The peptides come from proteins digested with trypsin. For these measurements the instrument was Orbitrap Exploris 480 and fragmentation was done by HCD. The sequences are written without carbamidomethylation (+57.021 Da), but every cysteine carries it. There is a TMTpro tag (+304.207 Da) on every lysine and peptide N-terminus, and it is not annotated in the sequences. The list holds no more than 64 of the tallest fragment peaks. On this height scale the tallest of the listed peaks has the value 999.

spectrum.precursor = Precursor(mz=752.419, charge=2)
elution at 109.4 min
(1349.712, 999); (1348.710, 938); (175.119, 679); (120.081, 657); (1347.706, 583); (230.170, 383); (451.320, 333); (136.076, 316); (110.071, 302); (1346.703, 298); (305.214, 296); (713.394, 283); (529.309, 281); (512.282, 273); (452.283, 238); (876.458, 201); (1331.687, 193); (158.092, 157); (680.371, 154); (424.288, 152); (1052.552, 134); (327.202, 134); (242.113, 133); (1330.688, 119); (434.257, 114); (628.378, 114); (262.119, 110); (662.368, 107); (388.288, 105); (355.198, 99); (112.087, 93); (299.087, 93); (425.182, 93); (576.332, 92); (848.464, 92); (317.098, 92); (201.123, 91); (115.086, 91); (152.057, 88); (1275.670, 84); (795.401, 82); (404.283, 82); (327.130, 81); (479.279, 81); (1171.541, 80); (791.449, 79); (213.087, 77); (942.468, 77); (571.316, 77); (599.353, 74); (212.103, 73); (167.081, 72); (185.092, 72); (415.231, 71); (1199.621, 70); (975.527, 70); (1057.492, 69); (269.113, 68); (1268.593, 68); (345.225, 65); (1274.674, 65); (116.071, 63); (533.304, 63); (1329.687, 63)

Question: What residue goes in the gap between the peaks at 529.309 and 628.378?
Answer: Taking the difference yields 99.069, in agreement with valine (V), residue mass 99.068.

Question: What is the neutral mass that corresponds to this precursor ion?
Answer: Taking the proton mass 1.00728 off the m/z and then multiplying by 2 gives 1502.823 Da.

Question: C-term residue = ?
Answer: Arginine, symbol R.

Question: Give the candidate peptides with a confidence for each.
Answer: FFNYVPSGIR [0.99]

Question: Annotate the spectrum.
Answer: 175.119 -> y1 | 120.081 -> immonium F | 136.076 -> immonium Y | 305.214 -> cleaved tag | 713.394 -> b3 | 529.309 -> y5 | 512.282 -> y5-NH3 | 452.283 -> b1 | 876.458 -> b4 | 158.092 -> y1-NH3 | 424.288 -> a1 | 1052.552 -> y9 | 242.113 -> PSG internal | 628.378 -> y6 | 355.198 -> PSGI internal | 112.087 -> immonium R-NH3 | 425.182 -> FNY internal | 848.464 -> a4 | 599.353 -> b2 | 415.231 -> y4-NH3 | 975.527 -> b5 | 345.225 -> y3